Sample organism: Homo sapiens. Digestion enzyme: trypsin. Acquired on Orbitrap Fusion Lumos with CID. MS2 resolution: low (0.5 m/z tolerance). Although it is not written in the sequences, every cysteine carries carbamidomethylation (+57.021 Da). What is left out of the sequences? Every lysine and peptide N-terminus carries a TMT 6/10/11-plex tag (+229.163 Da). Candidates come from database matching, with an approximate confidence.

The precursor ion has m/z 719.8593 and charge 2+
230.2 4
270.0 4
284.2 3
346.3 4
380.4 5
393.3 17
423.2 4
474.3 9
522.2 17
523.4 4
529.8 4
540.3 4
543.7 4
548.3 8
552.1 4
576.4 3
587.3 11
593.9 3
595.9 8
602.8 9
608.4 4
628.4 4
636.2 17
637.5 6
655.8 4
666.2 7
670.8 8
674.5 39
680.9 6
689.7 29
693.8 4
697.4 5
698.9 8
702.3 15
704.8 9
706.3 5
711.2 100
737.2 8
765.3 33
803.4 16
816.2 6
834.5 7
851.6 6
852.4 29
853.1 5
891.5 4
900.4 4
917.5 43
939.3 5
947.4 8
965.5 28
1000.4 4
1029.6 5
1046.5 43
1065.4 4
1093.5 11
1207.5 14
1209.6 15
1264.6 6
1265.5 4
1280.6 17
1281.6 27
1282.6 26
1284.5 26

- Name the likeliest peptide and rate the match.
  YENESLQNGR
Probability correct: 99%

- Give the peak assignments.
  346.3  y(3)
393.3  b(1) or y(7)-H2O++
474.3  y(4)
522.2  b(2)
587.3  y(5)
608.4  a(3)
636.2  b(3)
674.5  y(6)
711.2  precursor-H2O++
765.3  b(4)
803.4  y(7)
834.5  b(5)-H2O
852.4  b(5)
900.4  y(8)-NH3
917.5  y(8)
947.4  b(6)-H2O
965.5  b(6)
1046.5  y(9)
1093.5  b(7)
1207.5  b(8)
1264.6  b(9)
1265.5  b(9) M+1

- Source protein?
  Proliferation marker protein Ki-67 (MKI67, P46013), residues 97 to 106.